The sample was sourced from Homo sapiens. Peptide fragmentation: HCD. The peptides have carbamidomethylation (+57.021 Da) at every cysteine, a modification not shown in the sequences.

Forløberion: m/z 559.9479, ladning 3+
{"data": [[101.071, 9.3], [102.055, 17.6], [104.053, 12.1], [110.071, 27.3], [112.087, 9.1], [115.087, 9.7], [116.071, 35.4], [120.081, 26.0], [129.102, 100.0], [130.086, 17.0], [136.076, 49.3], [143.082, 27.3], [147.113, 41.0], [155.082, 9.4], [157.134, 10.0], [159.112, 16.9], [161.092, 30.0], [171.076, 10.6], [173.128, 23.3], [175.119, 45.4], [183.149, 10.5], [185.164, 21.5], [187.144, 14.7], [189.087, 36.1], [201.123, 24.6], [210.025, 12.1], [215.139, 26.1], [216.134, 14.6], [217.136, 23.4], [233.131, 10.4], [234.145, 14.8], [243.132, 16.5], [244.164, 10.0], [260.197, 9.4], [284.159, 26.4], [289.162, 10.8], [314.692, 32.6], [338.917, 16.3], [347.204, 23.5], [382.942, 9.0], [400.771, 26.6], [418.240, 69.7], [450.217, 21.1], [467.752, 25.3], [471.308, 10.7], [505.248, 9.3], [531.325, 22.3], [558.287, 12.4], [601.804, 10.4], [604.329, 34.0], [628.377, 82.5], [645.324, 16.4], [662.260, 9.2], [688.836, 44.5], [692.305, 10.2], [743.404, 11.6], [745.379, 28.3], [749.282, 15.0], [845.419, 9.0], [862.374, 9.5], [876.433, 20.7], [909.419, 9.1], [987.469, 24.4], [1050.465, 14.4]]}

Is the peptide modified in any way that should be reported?
None to report.

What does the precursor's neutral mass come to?
1676.822 Da = 3 × (m/z − 1.00728).

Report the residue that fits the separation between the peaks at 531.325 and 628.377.
The separation is 97.052, consistent with proline (P) at residue mass 97.053.

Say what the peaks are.
- y1+, 175.119
- y3+, 347.204
- y4+, 418.240
- y5+, 531.325
- y6+, 628.377
- y6++, 314.692
- y7+, 743.404
- y9+, 987.469
- y10++, 558.287
- y11++, 601.804
- y12++, 645.324
- y13++, 688.836
- y14++, 745.379
- b2+, 189.087
- b10+, 1050.465
- b2-H2O+, 171.076
- b3-H2O+, 284.159
- a2+, 161.092
- imm(E), 102.055
- imm(R-NH3), 112.087

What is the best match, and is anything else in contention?
STISSSKDEDPLAATR (almost certain)

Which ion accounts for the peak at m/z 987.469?
The peak at m/z 987.469 is assigned to y9+, which represents the last 9 residues (DEDPLAATR), charge 1+.

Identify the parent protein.
tRNA methyltransferase 10 homolog C (TRMT10C, Q7L0Y3), residues 80 to 95.

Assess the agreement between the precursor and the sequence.
Error +0.1 ppm vs. calculated m/z 559.9478.